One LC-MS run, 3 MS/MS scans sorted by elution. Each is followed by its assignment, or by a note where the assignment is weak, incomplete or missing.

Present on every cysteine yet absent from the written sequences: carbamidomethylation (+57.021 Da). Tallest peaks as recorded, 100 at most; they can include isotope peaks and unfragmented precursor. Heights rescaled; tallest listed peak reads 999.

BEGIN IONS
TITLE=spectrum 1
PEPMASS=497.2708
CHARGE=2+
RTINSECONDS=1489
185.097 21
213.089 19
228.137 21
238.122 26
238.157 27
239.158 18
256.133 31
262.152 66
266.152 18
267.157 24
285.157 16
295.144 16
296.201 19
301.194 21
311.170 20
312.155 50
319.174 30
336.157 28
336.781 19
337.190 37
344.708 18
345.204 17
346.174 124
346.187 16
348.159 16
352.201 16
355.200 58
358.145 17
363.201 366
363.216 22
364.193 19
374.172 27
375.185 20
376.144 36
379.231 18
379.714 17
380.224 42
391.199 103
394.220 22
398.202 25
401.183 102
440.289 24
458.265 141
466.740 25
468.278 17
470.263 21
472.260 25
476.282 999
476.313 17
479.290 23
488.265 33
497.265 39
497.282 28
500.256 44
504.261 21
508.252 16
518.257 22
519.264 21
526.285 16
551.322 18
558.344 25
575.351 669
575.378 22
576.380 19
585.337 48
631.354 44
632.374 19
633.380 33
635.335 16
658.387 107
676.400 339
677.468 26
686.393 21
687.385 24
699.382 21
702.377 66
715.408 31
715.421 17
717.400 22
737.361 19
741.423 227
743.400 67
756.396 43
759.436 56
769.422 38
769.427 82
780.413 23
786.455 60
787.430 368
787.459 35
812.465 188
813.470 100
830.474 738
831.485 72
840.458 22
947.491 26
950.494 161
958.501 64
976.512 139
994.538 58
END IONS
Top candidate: YAT[Dehydrated]TVITSR (0.65); YATT[Dehydrated]VITSR (0.25)
Measured neutral mass: 992.527 Da
Peak labels, taking the likeliest candidate: 262.152: y2 +SR | 363.201: y3 +T | 476.282: y4 +I | 575.351: y5 +V | 676.400: y6 +T | 759.436: y7 +T[Dehydrated] | 380.224: y7++ | 830.474: y8 +A | 518.257: b5 | 631.354: b6 +I | 346.174: y3-NH3 | 458.265: y4-H2O | 658.387: y6-H2O | 741.423: y7-H2O | 812.465: y8-H2O | 401.183: b4-H2O | 500.256: b5-H2O | 488.265: p-H2O++ | 355.200: int AT[Dehydrated]TV | 813.470: y8-H2O 13C | 831.485: y8 13C

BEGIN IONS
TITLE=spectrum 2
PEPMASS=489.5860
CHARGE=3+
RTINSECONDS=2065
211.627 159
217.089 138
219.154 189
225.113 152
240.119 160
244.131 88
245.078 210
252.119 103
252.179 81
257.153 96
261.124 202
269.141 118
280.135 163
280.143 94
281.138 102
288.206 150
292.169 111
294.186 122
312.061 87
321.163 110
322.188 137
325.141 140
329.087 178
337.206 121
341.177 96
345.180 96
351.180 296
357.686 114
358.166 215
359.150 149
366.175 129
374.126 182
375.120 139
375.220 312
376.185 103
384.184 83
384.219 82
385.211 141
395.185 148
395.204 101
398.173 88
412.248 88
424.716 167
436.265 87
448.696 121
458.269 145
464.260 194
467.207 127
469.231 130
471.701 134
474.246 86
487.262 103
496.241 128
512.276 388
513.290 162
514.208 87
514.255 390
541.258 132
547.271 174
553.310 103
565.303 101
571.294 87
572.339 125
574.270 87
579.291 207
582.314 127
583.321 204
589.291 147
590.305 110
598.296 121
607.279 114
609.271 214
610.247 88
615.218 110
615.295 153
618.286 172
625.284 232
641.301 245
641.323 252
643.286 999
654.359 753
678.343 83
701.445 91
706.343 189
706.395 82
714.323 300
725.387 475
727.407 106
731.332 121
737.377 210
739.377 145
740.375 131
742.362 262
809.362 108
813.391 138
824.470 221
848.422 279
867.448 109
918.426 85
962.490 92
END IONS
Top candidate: [Formyl]-KLDEEVAAAHLDK (0.70); K[Formyl]LDEEVAAAHLDK (0.10)
Measured neutral mass: 1465.736 Da
Peak labels, taking the likeliest candidate: 375.220: y3 +LDK | 512.276: y4 +H | 583.321: y5 +A | 292.169: y5++ | 654.359: y6 +A | 725.387: y7 +A | 824.470: y8 +V | 385.211: b3 +[Formyl]-KLD | 514.255: b4 +E | 643.286: b5 +E | 742.362: b6 +V | 813.391: b7 +A | 244.131: y2-H2O | 565.303: y5-H2O | 496.241: b4-H2O | 625.284: b5-H2O | 469.231: b9-H2O++ | 280.143: int AAH | 322.188: int AHL | 351.180: int AAAH

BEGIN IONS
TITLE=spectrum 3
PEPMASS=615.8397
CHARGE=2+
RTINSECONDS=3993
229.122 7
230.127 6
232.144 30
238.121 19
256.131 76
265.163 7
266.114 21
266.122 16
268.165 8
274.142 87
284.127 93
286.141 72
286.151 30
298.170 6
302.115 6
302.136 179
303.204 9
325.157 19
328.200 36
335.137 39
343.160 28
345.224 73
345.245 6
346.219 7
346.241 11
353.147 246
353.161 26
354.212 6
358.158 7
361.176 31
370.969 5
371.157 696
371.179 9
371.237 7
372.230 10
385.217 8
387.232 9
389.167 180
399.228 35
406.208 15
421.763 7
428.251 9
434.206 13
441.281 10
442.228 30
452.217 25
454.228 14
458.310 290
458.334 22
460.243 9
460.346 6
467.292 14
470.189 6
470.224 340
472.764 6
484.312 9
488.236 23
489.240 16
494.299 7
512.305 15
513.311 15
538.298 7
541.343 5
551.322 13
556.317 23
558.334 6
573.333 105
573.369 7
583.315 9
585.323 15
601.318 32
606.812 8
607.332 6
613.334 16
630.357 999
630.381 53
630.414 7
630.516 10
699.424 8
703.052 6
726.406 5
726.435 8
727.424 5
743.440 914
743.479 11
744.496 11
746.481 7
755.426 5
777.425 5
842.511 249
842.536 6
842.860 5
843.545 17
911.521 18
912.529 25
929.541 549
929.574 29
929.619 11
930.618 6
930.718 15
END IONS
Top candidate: [Formyl]-SSVSVIGDILGR (0.45); [Formyl]-SSVSVLGDILGR (0.45)
Measured neutral mass: 1229.665 Da
Peak labels, taking the likeliest candidate: 345.224: y3 +LGR | 458.310: y4 +I | 573.333: y5 +D | 630.357: y6 +G | 743.440: y7 +I | 842.511: y8 +V | 421.763: y8++ | 929.541: y9 +S | 302.136: b3 +[Formyl]-SSV | 389.167: b4 +S | 488.236: b5 +V | 601.318: b6 +I | 328.200: y3-NH3 | 441.281: y4-NH3 | 613.334: y6-NH3 | 284.127: b3-H2O | 371.157: b4-H2O | 470.224: b5-H2O | 583.315: b6-H2O | 274.142: a3 | 460.243: a5 | 607.332: p-NH3++ | 286.141: int IGD

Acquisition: The study characterises the host–parasite interface between Ligula intestinalis plerocercoids and their fish host, the common bream. Proteomes of tegumental washes from the parasite surface and of body cavity washes from infected and uninfected bream were compared, with each sample run in duplicate. Experimental condition: extract: PBS wash with protease inhibitors. enzyme=trypsin. Instrument = timsTOF Pro.